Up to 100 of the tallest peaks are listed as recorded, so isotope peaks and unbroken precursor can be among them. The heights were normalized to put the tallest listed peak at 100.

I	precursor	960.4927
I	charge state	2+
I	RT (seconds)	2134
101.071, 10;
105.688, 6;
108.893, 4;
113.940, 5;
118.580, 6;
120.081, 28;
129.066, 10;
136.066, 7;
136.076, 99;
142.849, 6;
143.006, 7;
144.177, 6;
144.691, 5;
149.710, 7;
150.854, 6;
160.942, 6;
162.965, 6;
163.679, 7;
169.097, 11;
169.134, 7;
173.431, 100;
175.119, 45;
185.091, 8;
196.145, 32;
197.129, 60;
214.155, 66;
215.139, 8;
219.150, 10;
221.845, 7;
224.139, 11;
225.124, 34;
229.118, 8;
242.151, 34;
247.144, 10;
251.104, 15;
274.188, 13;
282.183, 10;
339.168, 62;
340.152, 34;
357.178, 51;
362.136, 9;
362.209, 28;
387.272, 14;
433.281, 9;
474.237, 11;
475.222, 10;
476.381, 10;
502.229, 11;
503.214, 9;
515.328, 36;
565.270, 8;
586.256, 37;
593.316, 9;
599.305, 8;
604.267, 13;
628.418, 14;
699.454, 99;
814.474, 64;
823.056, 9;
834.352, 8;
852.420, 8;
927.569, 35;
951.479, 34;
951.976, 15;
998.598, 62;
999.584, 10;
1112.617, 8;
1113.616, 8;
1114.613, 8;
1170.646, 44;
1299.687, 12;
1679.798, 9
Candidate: QLDYTEGDALDALQLVR 0.99
Modifications: none
Monoisotopic mass: 1918.9636 Da
Explained intensity: 60%
Observed mass: 1918.971 Da
Termini: one end was not made by the enzyme
Order not fixed by the main ion series: Q1-L2, Y4-T5, G7-D8
Assignments:
175.119: y1+
274.188: y2+
387.272: y3+
515.328: y4+
628.418: y5+
699.454: y6+
814.474: y7+
927.569: y8+
998.598: y9+
1170.646: y11+
1299.687: y12+
242.151: b2+
357.178: b3+
224.139: b2-H2O+
225.124: b2-NH3+
339.168: b3-H2O+
340.152: b3-NH3+
502.229: b4-H2O+
503.214: b4-NH3+
604.267: b5-NH3+
101.071: a1+
214.155: a2+
951.479: parent-H2O++
229.118: int(LD)
136.076: imm Y
951.976: parent-H2O++ isotope

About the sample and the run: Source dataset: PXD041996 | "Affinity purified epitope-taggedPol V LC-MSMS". The sample analysed here came from Arabidopsis thaliana. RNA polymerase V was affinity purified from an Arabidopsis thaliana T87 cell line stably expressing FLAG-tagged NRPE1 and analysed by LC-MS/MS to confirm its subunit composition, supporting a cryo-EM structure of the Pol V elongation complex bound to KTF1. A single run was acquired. Recorded for this sample: strain: T87 cell line; material: cultured cells; genotype: stably expressing 3xFLAG-10xHis-NRPE1 and GFP; extract: anti-FLAG affinity purified Pol V complex; medium: JPL3 medium. Enzyme: trypsin. Setup: Q Exactive, HCD.